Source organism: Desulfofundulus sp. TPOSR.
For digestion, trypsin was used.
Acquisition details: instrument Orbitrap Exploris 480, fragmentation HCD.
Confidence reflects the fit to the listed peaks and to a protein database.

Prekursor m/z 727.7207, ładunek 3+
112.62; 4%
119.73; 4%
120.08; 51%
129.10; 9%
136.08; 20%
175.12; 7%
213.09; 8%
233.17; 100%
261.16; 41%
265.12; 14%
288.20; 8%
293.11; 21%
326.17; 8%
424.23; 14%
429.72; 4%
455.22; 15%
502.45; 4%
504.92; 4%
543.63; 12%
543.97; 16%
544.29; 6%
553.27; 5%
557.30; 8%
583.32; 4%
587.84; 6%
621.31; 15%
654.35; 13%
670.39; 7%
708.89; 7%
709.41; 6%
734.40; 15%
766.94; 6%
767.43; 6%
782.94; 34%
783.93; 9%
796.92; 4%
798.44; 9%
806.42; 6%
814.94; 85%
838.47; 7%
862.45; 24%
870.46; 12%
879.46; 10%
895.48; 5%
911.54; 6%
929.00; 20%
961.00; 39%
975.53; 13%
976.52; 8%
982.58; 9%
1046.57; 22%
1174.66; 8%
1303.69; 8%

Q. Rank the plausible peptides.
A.
- FIYEPDLEKAIQLGM(ox)ELR [99%]

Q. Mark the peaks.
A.
immonium F 120.08
immonium Y 136.08
y1 175.12
internal PD 213.09
a2 233.17
b2 261.16
internal YE-28 265.12
y2 288.20
internal YE 293.11
internal PDL 326.17
b3 424.23
internal EPDL 455.22
b4 553.27
y10^2+ 587.84
y5 621.31
internal PDLEKA 654.35
y6-64 670.39
y12^2+ 708.89
y6 734.40
y14-64^2+ 782.94
y14-17^2+ 806.42
y14^2+ 814.94
y7 862.45
y15-18^2+ 870.46
y15^2+ 879.46
y8-64 911.54
y16-64^2+ 929.00
y16^2+ 961.00
y8 975.53
y9 1046.57
y10 1174.66
y11 1303.69

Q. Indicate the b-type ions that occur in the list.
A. b2, b3 and b4.

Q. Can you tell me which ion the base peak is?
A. The peak at m/z 233.17 belongs to a2, i.e. the first 2 residues (FI), charge 1+, minus CO.

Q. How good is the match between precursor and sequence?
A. Calc. m/z 727.7135, error +9.9 ppm.

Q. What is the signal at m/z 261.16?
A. m/z 261.16 corresponds to b2, i.e. the first 2 residues (FI), charge 1+.